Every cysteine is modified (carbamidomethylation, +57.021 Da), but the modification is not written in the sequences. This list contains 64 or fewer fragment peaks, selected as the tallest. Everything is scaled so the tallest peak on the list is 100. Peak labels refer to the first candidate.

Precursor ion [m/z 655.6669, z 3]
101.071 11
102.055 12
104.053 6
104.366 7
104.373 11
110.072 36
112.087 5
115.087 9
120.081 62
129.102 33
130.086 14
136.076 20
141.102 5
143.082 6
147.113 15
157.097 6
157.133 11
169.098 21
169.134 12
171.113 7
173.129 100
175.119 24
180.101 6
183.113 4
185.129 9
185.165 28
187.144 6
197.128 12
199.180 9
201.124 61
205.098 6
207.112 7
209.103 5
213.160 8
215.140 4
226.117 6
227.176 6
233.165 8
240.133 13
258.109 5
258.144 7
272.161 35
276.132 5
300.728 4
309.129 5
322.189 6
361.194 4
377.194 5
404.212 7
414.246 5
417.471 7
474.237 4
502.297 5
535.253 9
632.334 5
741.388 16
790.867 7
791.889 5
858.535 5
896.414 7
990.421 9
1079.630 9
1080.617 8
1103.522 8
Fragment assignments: 147.113 y1, 404.212 y4, 535.253 y5, 990.421 y8, 1103.522 y9, 790.867 y14 2+, 201.124 b2, 272.161 b3, 129.102 y1-H2O, 130.086 y1-NH3, 258.144 y2-H2O, 183.113 b2-H2O, 173.129 a2, 115.087 int(AA-CO), 141.102 int(PA-CO), 143.082 int(AA), 157.133 int(LA-CO), 169.098 int(PA), 185.129 int(LA), 187.144 int(TI-CO), 197.128 int(TI-H2O), 209.103 int(AH), 215.140 int(TI), 240.133 int(PAA), 258.109 int(GAE), 377.194 int(PAAH), 102.055 immonium E, 104.053 immonium M, 110.072 immonium H, 136.076 immonium Y
Interpretation: SLALPAAHTIYYEMGAEK - 90%
Modified residues: none
Theoretical neutral mass: 1963.9713 Da
Intensity explained: 60%
Cleavages seen: 8 of 17
Protein: Cys/Met metabolism PLP-dependent enzyme (L490_1772, A0ABR4RBZ9)
Protein's organism: Bordetella bronchiseptica
Measured neutral mass: 1963.979 Da
Order taken from the database: S1-L2, P5-T9, Y11-E13, G15-E17

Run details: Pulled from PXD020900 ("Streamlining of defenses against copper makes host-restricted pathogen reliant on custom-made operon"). The sample was prepared from Bordetella bronchiseptica. The proteins were cleaved with trypsin. Run on Q Exactive.